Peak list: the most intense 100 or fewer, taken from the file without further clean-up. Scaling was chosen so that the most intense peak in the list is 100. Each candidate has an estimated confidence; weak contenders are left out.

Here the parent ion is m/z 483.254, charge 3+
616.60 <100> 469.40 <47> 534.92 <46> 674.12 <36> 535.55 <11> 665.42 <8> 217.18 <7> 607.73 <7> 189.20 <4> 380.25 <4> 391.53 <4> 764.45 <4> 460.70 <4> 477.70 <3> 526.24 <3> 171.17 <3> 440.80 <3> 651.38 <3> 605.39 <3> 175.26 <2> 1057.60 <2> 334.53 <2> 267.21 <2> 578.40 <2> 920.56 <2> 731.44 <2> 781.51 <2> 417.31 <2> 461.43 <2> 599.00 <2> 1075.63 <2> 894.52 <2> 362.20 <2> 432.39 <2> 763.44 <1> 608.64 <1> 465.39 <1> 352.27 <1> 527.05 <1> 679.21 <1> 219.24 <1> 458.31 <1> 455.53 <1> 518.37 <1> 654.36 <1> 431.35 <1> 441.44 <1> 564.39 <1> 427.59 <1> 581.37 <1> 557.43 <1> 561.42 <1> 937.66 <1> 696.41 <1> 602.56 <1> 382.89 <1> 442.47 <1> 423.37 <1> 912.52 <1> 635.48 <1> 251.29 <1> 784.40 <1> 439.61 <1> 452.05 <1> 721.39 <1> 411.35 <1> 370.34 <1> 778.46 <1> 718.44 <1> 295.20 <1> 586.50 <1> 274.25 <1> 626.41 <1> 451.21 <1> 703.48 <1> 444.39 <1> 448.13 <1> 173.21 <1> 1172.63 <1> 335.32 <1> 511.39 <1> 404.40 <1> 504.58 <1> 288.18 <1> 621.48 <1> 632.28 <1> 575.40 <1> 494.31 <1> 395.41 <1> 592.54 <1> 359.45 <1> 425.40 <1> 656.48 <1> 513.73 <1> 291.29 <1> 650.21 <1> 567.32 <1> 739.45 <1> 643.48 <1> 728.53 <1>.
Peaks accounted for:
y1: 175.26
a2: 189.20
b2: 217.18
b3: 380.25
y6(2+): 391.53
y7(2+): 440.80
y8(2+): 469.40
y9(2+): 534.92
y10(2+): 616.60
y5-17: 651.38
y11(2+): 674.12
y6-17: 764.45
Proposed peptides: {"TDYMGVLSHLRR": 0.99}
Mods: none | Theoretical neutral mass: 1446.7402 Da | Residues whose order the peaks leave open: L7-R11

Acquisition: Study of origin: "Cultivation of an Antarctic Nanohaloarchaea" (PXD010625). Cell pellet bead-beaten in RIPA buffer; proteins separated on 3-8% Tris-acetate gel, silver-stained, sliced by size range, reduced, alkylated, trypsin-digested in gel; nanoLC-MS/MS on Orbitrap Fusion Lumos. The sample: run type: fraction series; organism: Candidatus Nanohaloarchaeum antarcticus with Halorubrum lacusprofundi (enrichment co-culture); material: cells (whole cell protein extract); extract: SDS-PAGE gel slice, in-gel trypsin digest; fraction: gel slice 52-95 kDa. For digestion, trypsin was used. Measurements were performed with Orbitrap Fusion Lumos as the instrument. MS2 resolution: low (0.5 m/z tolerance).